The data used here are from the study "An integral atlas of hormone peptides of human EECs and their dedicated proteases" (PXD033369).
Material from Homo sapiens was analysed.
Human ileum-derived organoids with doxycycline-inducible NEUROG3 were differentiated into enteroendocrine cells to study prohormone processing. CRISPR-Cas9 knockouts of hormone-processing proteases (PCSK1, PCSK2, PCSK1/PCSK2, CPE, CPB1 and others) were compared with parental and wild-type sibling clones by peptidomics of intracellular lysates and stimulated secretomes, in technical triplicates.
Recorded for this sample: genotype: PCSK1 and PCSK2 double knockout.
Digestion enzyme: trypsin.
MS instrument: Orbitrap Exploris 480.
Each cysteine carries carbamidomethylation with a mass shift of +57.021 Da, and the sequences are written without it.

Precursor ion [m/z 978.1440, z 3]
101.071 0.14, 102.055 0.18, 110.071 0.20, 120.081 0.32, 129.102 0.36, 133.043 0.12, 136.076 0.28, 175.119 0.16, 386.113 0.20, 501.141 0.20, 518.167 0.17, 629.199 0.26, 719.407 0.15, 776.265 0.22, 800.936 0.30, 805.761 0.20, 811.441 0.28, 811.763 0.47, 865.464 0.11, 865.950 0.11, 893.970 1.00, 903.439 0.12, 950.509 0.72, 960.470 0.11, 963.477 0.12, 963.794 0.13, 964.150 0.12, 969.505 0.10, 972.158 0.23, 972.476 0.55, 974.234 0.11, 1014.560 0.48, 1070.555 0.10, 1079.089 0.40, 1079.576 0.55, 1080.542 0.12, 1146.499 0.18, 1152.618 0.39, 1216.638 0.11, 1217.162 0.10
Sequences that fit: {"[-17.0265]-QNCDQFEKLGEYGFQNALIVRYTR": "very likely"}
Modified residues: cyclisation to pyroglutamate on the N-terminus | Monoisotopic mass: 2931.3974 Da | Mass error: +4.4 ppm | Bonds covered: 11 of 23 | Protein: Albumin (ALB, P02769) | Protein positions: 413-436 | Measured neutral mass: 2931.410 Da
Fragment matches:
- 893.970: y15²⁺
- 950.509: y16²⁺
- 972.476: parent-NH3³⁺
- 1014.560: y17²⁺
- 1079.089: y18²⁺
- 1152.618: y19²⁺
- 120.081: imm. F
- 800.936: y13²⁺
- 136.076: imm. Y
- 629.199: b5
- 776.265: b6
- 386.113: b3
- 501.141: b4
- 102.055: imm. E
- 1146.499: b9
- 518.167: int. NCDQ
- 175.119: y1
- 719.407: y12²⁺
- 101.071: imm. Q
- 133.043: imm. C(cam)
- 865.464: y14²⁺
- 1216.638: y20²⁺
- 1070.555: y18-NH3²⁺